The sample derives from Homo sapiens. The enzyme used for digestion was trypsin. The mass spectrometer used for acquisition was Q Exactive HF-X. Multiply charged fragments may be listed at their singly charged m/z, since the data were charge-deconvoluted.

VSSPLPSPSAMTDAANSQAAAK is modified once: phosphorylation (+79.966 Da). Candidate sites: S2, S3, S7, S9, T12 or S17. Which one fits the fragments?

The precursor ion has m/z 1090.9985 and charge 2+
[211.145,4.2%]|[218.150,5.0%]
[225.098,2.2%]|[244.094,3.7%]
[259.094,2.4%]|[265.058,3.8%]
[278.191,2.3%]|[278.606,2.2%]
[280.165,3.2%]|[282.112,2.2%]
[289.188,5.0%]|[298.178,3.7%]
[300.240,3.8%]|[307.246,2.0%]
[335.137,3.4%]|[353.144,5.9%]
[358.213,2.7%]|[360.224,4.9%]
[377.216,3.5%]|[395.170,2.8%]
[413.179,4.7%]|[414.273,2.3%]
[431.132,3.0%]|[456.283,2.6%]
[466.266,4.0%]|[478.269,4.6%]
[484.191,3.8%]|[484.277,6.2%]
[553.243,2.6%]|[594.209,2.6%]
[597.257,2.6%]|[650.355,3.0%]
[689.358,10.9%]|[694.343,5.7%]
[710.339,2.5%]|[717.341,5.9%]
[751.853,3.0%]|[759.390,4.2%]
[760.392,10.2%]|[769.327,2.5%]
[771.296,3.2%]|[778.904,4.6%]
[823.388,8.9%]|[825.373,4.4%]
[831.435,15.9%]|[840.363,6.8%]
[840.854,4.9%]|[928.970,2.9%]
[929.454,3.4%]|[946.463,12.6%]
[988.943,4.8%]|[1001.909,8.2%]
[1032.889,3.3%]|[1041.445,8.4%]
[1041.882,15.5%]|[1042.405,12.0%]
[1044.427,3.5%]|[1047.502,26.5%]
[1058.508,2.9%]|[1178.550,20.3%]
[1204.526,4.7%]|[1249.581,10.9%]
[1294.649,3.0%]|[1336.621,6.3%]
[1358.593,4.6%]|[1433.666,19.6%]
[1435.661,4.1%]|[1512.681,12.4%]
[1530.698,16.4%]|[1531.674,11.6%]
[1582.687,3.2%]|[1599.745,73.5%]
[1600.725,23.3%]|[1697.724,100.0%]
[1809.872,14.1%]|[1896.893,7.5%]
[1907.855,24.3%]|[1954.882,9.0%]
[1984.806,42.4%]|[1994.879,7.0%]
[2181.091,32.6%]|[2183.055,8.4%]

VSSPLPS(ph)PSAMTDAANSQAAAK, with S7 as the site. With the modification on S7 there is a fit to y15^2+ at 717.341, y14 at 1336.621 and y15 at 1433.666; with it on S9 there is not. The ions b5 at 484.277, y17 at 1697.724 and y19 at 1907.855 fit S7 and not S3. y17 at 1697.724, y19 at 1907.855 and y20 at 1994.879 can be explained by S7 but not by S2.

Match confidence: 99%
Peaks accounted for: 218.150 [y2] | 289.188 [y3] | 360.224 [y4] | 689.358 [y7] | 760.392 [y8] | 831.435 [y9] | 946.463 [y10] | 1047.502 [y11] | 1178.550 [y12] | 1249.581 [y13] | 1336.621 [y14] | 1433.666 [y15] | 717.341 [y15^2+] | 1697.724 [y17] | 1907.855 [y19] | 1994.879 [y20] | 1041.445 [y21^2+] | 484.277 [b5] | 1582.687 [y16-18] | 751.853 [y16-98^2+] | 1599.745 [y17-98] | 840.363 [y17-18^2+] | 840.854 [y17-17^2+] | 1809.872 [y19-98] | 1896.893 [y20-98] | 988.943 [y20-18^2+] | 466.266 [b5-18] | 650.355 [b7-98] | 456.283 [a5] | 211.145 [int(PL)] | 265.058 [int(PS(ph))] | 280.165 [int(SPL-18)] | 298.178 [int(SPL)]